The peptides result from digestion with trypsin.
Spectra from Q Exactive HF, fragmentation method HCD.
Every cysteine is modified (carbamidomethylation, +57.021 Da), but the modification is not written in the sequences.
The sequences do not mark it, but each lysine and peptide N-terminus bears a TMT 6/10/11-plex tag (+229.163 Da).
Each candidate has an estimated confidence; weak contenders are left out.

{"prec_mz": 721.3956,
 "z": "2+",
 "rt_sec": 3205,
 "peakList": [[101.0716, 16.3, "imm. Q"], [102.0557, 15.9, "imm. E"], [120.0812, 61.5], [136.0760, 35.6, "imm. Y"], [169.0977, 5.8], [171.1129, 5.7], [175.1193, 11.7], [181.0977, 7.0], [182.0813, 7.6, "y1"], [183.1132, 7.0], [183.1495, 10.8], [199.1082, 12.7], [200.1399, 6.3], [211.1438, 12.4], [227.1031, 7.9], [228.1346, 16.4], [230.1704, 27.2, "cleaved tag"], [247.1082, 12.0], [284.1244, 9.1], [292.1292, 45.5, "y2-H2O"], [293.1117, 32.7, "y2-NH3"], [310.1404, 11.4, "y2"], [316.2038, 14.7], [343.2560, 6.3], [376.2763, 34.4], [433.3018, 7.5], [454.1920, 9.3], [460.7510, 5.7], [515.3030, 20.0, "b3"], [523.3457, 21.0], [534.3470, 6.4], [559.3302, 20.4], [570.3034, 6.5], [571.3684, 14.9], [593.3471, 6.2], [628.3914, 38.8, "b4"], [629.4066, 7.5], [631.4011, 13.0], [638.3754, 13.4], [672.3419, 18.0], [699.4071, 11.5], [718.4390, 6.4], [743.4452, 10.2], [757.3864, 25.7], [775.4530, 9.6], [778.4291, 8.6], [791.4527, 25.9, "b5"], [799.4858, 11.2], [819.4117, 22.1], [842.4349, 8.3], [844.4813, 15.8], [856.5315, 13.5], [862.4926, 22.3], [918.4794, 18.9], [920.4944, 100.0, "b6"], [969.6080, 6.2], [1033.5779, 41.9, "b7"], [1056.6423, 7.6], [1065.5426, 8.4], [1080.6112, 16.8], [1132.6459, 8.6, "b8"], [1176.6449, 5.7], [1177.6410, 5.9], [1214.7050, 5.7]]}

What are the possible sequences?
VADLYELVQY, very strong

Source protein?
Vacuolar protein sorting-associated protein 35 (Vps35, A0A8I6AI89), residues 91 to 100.

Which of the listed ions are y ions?
y1 and y2.